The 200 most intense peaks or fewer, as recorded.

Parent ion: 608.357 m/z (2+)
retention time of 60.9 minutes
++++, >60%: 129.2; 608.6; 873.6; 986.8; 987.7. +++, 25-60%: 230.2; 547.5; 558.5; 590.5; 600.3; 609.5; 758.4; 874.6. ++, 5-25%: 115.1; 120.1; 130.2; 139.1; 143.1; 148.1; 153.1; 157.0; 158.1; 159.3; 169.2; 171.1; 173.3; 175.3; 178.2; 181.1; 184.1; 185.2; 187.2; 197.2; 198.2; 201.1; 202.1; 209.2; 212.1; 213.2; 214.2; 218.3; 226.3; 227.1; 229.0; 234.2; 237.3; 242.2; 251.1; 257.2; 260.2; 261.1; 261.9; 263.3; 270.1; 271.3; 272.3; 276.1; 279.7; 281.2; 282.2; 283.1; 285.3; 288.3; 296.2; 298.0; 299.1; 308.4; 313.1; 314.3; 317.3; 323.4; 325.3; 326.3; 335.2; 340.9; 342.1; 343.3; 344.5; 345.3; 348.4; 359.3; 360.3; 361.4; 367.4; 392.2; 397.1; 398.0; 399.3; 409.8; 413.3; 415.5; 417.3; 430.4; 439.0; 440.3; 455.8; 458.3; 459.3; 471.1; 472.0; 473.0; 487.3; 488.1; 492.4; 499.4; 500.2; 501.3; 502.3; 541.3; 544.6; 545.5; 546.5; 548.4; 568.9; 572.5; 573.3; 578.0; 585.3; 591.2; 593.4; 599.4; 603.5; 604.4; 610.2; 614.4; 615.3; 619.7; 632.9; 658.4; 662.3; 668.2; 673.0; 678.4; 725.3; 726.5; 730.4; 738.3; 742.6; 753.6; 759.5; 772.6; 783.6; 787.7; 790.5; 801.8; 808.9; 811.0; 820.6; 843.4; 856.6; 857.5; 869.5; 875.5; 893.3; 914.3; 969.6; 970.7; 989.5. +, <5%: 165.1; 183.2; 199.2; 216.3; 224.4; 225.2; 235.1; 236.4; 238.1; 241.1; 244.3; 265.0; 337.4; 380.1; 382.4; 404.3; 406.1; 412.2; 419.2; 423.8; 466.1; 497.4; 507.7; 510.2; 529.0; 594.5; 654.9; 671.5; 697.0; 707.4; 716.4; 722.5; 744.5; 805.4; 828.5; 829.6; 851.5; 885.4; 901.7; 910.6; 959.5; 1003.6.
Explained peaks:
- 175.3: y1
- 288.3: y2
- 359.3: y3
- 558.5: y5
- 671.5: y6
- 758.4: y7
- 873.6: y8
- 986.8: y9
- 230.2: b2
- 343.3: b3
- 458.3: b4
- 658.4: b6
- 440.3: b4-H2O
- 910.6: b9-H2O
- 430.4: a4
- 599.4: precursor-H2O++
- 759.5: y7 isotope
- 874.6: y8 isotope
Sequence: TKLDSLAQALR, secure, 98%
Elemental formula: C52H94N16O17 | Share of listed intensity explained: 20% | Protein match: Uncharacterized protein (DR_2373, Q9RRW2)

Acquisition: Enzymatic digestion was performed using trypsin. Precursors were fragmented using HCD. The fragment scans are low resolution (about ±0.5 m/z).